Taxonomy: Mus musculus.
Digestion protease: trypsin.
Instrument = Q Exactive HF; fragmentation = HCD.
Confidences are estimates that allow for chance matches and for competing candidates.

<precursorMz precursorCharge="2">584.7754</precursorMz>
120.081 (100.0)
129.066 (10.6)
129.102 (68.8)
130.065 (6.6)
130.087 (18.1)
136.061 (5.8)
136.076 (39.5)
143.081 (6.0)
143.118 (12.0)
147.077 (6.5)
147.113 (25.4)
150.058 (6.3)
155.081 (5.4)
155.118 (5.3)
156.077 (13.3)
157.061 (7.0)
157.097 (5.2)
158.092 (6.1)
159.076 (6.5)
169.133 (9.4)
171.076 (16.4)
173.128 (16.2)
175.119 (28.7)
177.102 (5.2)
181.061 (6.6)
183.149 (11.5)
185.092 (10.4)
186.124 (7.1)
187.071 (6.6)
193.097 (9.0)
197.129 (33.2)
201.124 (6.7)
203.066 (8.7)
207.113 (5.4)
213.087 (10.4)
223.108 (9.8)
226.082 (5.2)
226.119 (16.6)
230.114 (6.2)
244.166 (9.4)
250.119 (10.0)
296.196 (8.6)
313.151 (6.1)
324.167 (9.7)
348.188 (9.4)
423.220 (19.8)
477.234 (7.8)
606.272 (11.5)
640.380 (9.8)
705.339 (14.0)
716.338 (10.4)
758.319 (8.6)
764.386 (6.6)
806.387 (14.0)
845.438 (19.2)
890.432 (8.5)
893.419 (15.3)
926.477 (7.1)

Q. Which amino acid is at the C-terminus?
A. K, that is, lysine.

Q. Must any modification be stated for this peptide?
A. None.

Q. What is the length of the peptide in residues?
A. The peptide is 11 residues long.

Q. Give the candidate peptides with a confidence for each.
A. AGFSTVEESNK
Posterior probability: 0.99
Other contenders: n/a

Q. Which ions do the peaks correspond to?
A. imm F = 120.08, y1-H2O = 129.10, y1 = 147.11, y1-NH3 = 130.09, y8 = 893.42, y6 = 705.34, y7 = 806.39, y5 = 606.27, b2 = 129.07, y3 = 348.19, y4 = 477.23